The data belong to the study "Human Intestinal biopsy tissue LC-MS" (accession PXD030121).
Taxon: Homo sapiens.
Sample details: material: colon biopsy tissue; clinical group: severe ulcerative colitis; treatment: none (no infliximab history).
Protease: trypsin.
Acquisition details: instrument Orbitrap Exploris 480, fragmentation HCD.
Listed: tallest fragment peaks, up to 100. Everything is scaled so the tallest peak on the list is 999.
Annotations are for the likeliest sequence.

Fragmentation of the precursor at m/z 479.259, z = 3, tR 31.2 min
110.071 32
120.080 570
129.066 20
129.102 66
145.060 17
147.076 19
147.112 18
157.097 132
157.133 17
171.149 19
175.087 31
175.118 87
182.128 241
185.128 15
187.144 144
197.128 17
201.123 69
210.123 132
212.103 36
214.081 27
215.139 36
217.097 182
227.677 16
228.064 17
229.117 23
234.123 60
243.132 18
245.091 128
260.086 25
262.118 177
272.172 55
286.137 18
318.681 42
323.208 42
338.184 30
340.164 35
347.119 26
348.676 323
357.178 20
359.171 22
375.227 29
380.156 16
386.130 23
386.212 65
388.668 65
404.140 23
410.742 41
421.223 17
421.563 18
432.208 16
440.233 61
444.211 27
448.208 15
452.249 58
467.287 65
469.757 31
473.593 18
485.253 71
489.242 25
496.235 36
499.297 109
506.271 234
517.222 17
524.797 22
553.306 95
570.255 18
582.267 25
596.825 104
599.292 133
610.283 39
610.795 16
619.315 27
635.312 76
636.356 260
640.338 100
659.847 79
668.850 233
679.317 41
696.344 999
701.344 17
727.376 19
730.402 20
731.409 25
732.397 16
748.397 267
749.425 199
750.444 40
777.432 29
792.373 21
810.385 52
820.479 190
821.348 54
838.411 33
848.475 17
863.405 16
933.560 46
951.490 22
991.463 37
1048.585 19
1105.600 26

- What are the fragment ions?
  y1+ +R = 175.118, y2+ +P = 272.172, y3+ +N = 386.212, y4+ +I = 499.297, y5+ +H = 636.356, y5++ = 318.681, y6++ +L = 375.227, y7+ +A = 820.479, y7++ = 410.742, y8+ +I = 933.560, y8++ = 467.287, y9+ +D = 1048.585, y9++ = 524.797, y10+ +G = 1105.600, y10++ = 553.306, y11++ +S = 596.825, y12++ +S = 640.338, y13++ +G = 668.850, b2+ +VG = 157.097, y13-H2O++ = 659.847, a2+ = 129.102, SGD internal = 260.086, GDI internal = 286.137, SSGD internal = 347.119, GDIA internal = 357.178, H immonium = 110.071

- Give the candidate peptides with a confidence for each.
  - VGSSGDIALHINPR, probability 99%
Likely also present: FNPNFYR (2+), giving b2+ = 262.118, y2+ = 338.184, b3+ = 359.171, y3+ = 485.253, y4+ = 599.292, y5+ = 696.344, y6+ = 810.385